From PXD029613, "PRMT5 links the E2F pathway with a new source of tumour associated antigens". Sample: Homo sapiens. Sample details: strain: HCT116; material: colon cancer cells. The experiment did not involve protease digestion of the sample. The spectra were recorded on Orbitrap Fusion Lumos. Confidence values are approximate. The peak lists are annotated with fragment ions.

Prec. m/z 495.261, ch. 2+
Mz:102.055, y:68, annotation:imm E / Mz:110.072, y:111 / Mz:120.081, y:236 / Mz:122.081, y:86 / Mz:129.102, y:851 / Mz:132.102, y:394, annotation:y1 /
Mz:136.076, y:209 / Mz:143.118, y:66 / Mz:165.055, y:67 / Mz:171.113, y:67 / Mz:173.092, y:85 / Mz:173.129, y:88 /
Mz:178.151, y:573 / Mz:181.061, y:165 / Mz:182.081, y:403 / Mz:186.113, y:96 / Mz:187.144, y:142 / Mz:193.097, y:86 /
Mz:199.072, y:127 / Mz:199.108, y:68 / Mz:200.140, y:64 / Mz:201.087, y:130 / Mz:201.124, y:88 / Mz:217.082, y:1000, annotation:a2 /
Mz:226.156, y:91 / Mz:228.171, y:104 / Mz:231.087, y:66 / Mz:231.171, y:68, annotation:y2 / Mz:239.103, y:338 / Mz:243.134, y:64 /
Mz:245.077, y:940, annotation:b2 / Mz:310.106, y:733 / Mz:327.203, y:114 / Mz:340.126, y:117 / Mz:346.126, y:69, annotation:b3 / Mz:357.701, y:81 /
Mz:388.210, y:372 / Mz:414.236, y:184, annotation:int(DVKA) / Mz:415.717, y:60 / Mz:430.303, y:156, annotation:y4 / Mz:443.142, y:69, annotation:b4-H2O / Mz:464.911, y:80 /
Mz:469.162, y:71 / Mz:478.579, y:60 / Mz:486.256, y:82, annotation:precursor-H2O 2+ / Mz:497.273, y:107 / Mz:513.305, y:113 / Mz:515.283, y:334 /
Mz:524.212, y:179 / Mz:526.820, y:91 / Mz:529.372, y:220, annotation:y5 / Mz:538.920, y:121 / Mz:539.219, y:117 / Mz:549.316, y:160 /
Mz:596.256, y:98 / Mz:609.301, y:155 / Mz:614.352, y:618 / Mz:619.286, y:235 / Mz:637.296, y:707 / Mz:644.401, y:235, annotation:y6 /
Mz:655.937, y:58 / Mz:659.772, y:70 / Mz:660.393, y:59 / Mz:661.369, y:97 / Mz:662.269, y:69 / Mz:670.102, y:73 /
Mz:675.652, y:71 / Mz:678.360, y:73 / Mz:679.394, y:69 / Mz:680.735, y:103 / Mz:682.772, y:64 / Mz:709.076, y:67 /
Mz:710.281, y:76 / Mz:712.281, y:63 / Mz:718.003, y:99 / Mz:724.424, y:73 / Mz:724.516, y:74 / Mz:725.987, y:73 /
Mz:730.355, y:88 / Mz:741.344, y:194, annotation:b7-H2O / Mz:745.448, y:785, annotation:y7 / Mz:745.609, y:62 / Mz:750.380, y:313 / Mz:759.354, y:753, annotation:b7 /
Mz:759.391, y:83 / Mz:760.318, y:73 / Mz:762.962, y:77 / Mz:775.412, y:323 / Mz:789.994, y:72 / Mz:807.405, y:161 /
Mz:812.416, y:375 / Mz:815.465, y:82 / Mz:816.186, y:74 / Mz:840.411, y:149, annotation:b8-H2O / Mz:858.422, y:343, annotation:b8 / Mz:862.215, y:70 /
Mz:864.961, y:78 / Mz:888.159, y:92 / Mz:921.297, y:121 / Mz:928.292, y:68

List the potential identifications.
DETDVKAVL, 99%

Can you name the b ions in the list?
b2, b3, b7 and b8.

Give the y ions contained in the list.
y1, y2, y4, y5, y6 and y7.